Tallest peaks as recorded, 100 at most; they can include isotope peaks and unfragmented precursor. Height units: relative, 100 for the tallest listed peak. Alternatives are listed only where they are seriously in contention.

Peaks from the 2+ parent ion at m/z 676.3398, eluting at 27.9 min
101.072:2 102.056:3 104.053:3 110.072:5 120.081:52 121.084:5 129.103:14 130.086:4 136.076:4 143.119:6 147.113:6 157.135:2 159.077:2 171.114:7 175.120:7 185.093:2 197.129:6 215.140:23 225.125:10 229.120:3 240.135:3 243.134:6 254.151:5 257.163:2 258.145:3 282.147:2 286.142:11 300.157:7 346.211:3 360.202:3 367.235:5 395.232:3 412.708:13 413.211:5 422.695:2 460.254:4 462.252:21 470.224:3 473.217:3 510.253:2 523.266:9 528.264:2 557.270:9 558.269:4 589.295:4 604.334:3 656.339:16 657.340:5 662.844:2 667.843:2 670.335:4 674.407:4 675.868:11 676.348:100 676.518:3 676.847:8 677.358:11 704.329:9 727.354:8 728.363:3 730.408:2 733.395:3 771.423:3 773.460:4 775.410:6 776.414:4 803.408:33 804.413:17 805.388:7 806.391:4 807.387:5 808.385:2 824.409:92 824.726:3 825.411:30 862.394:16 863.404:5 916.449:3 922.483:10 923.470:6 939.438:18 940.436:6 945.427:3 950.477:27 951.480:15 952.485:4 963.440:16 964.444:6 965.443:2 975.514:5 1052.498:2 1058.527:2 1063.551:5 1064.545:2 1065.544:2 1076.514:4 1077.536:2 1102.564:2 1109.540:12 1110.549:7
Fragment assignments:
- y1 +R, 175.120
- y3 +AN, 360.202
- y4 +Y, 523.266
- y5 +F, 670.335
- y6 +G, 727.354
- y7 +P, 824.409
- y7^2, 412.708
- y8 +D, 939.438
- y8^2, 470.224
- y10 +GL, 1109.540
- b2 +EL, 243.134
- b3 +G, 300.157
- b5 +LD, 528.264
- y7-NH3, 807.387
- b2-H2O, 225.125
- b3-H2O, 282.147
- b4-H2O, 395.232
- b5-H2O, 510.253
- a1, 102.056
- a2, 215.140
- LG-CO internal, 143.119
- LG internal, 171.114
- LD internal, 229.120
- GLD internal, 286.142
- immonium F, 120.081
- immonium Y, 136.076
- immonium F iso1, 121.084
- y7^2 iso1, 413.211
- y6 iso1, 728.363
- y7-NH3 iso1, 808.385
- y7 iso1, 825.411
- y8 iso1, 940.436
- y10 iso1, 1110.549
Proposed peptide: ELGLDPGFYANR
Estimated probability: 99%
Alternative assignments: -
Modifications: none
Precursor mass error: +6.1 ppm
Cleavages seen: 9 of 11
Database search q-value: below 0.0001
From protein: Radical SAM domain protein (DEACI_0050, A0A8S0W1K2)
Location: 547-558
Organism: Acididesulfobacillus acetoxydans
Probably mixed in: LRGDDVFFLTGTDENAQK, 3+, precursor 676.00. Ions: y1 147.113, y3 346.211, y4 460.254, b5 557.270, y5 589.295, b6 656.339, y6 704.329, b7 803.408, y8 862.394, b8 950.477, y9 963.440

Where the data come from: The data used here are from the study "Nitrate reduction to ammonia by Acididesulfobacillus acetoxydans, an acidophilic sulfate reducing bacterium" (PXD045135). Taxon: Acididesulfobacillus acetoxydans. Sample details: strain: DSM 29876; material: cells; medium: anoxic basal medium with glycerol and yeast extract; time: mid-exponential phase; treatment: nitrate as electron acceptor (20 mM nitrate). Digestion enzyme: trypsin. Mass spectrometer Orbitrap Exploris 480, fragmentation HCD.